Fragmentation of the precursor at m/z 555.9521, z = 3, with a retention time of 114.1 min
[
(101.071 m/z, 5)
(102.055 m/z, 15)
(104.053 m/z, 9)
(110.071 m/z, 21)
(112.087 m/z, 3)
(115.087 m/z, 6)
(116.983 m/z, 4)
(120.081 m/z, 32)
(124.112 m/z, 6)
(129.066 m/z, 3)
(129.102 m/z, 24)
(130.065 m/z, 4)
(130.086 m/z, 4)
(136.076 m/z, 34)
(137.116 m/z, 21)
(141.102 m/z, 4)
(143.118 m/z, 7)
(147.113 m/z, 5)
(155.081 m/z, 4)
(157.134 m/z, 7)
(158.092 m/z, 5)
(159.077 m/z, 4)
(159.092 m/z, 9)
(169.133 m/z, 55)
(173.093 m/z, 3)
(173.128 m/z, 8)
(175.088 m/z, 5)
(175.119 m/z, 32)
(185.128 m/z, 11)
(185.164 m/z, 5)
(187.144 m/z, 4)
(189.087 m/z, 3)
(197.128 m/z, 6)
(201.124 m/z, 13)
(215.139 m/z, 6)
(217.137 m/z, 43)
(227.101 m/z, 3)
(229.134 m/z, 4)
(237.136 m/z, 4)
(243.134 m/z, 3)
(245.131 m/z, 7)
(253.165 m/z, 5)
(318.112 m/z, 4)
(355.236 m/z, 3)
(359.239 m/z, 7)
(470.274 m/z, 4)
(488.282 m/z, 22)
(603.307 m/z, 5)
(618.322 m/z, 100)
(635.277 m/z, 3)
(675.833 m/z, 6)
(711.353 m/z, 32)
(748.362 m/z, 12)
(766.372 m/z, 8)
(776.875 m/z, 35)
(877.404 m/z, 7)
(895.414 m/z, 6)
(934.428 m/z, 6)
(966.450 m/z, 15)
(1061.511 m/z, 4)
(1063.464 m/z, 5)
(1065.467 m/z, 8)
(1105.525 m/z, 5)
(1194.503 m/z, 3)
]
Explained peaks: 618.32 (y10^2); 217.14 (a2); 776.88 (y13^2); 136.08 (immonium Y); 711.35 (y12^2); 175.12 (y1); 488.28 (y4); 102.06 (immonium E); 966.45 (y8); 748.36 (y6-H2O); 185.13 (internal-LA); 104.05 (immonium M); 766.37 (y6); 359.24 (y3); 245.13 (b2); 157.13 (internal-LA-CO); 877.40 (y7-H2O); 215.14 (internal-EL-CO); 675.83 (y11^2); 895.41 (y7); 158.09 (y1-NH3); 1105.53 (y9-NH3); 603.31 (y5); 318.11 (internal-MAD); 470.27 (y4-H2O); 112.09 (immonium R-NH3); 243.13 (internal-EL)
Best match: IMADIRAQ[Deamidated]YDELAR [high, 99%]
Elemental formula: C71H116N20O24S | Matched intensity: 59% | Backbone bonds with an ion: 11 of 13 | Protein: Keratin, type I cytoskeletal 18 (KRT18, P05783) | Location: 248-261 | Protein's organism: Homo sapiens | Precursor neutral mass: 1664.834 Da | Order taken from the database: I5-R6, L12-A13

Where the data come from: Sample from Homo sapiens. Sample details: material: breast tumour tissue (FFPE) spiked with super-SILAC mix. Digestion of the proteins employed trypsin. Fragmented by HCD.